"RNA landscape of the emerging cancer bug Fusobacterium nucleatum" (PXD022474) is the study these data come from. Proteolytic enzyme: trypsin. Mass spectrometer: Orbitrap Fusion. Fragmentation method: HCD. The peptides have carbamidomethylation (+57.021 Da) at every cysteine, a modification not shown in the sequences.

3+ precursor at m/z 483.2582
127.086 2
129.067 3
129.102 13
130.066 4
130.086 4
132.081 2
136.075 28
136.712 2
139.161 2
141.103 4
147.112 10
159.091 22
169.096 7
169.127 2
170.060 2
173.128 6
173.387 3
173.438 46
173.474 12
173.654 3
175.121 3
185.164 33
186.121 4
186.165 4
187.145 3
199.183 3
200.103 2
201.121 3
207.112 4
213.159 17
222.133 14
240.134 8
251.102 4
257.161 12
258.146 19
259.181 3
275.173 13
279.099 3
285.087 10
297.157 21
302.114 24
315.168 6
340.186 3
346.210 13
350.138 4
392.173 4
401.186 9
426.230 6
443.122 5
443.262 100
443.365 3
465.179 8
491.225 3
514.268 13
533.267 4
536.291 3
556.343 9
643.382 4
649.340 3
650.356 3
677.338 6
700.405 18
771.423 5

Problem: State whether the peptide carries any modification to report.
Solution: Nope.

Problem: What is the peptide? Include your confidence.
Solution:
#1 LVWDYAGSLPAQK, probability 0.99

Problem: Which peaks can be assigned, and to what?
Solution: y4 443.262, a2 185.164, imm(Y) 136.075, internal WD 302.114, imm(W) 159.091, internal PAQ 297.157, y2-NH3 258.146, y7 700.405, b2 213.159, y4²⁺ 222.133, y3 346.210, y2 275.173, y1-H2O 129.102, b4 514.268, y2-H2O 257.161, y1 147.112, internal VWD 401.186, y5 556.343, internal WDY 465.179, internal PA 169.096, b5 677.338, y4-NH3 426.230, y8 771.423, internal DY-CO 251.102, y6 643.382, y1-NH3 130.086, internal DYA 350.138, internal PA-CO 141.103, a5 649.340, internal AG 129.067, internal DY 279.099, internal AQ 200.103

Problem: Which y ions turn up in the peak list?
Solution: y1, y2, y3, y4, y5, y6, y7 and y8.

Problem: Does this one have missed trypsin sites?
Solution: None.